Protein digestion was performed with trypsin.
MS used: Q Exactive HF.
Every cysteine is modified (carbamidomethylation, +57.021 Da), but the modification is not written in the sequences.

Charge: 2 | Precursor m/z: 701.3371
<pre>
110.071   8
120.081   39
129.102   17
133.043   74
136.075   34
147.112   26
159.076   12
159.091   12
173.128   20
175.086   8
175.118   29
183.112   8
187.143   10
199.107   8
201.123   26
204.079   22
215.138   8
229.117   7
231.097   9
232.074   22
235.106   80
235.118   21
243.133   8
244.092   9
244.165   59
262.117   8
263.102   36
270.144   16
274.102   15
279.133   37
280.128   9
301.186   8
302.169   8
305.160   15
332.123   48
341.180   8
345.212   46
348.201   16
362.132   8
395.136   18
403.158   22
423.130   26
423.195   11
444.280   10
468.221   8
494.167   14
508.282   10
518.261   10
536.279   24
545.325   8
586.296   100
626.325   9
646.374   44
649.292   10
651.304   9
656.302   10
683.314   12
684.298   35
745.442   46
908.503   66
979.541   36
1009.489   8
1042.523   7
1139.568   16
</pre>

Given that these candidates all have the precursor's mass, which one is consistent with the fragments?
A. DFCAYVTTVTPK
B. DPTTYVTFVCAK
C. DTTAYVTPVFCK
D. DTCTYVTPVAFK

Final answer: A, DFCAYVTTVTPK. Matched b and y ions: 13 for A, 1 for B, 2 for C and 1 for D.

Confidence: almost certain
Interpreted peaks: imm(F) at 120.081, y(1)-H2O+ at 129.102, imm(C(cam)) at 133.043, imm(Y) at 136.075, y(1)+ at 147.112, internal-VT-CO at 173.128, internal-VT-H2O at 183.112, internal-TP at 199.107, internal-VT at 201.123, internal-CA-CO at 204.079, internal-CA at 232.074, a(2)+ at 235.106, y(2)+ at 244.165, b(2)+ at 263.102, internal-VTT at 302.169, y(3)+ at 345.212, a(3)+ at 395.136, b(3)+ at 423.130, y(4)+ at 444.280, b(4)+ at 494.167, y(5)+ at 545.325, y(6)+ at 646.374, y(7)+ at 745.442, y(8)+ at 908.503, y(9)+ at 979.541, y(10)+ at 1139.568